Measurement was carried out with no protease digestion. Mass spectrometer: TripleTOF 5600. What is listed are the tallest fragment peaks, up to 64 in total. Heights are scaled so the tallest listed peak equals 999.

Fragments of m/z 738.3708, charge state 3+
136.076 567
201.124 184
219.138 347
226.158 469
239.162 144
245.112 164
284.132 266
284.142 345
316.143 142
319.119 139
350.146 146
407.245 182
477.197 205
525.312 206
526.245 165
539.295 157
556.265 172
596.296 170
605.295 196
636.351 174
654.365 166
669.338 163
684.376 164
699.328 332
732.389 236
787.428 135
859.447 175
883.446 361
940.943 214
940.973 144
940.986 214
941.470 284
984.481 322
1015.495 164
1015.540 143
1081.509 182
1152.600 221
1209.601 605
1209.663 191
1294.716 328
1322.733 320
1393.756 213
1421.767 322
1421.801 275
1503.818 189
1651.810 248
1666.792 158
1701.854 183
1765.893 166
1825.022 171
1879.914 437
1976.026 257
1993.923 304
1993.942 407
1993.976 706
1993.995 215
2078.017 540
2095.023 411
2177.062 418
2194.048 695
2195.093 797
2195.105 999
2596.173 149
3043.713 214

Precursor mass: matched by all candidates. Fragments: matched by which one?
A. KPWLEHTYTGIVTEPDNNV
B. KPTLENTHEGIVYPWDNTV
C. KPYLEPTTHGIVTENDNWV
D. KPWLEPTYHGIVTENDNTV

KPWLEPTYHGIVTENDNTV, labeled D. b and y ions matched in the spectrum: 3 for A, 5 for B, 1 for C and 14 for D.

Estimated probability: 99%
Annotation:
- 219.138: y2
- 226.158: b2
- 525.312: b4
- 654.365: b5
- 1015.540: b8
- 1152.600: b9
- 1209.601: b10
- 605.295: b10++
- 1322.733: b11
- 1421.767: b12
- 1651.810: b14
- 1765.893: b15
- 883.446: b15++
- 940.973: b16++
- 201.124: y2-H2O
- 316.143: y3-NH3
- 636.351: b5-H2O
- 596.296: b10-H2O++
- 2078.017: b18-H2O
- 1294.716: a11
- 1393.756: a12
- 732.389: precursor-H2O+++
- 407.245: HGIV internal
- 669.338: PTYHGI internal
- 136.076: Y immonium
- 941.470: b16++ 13C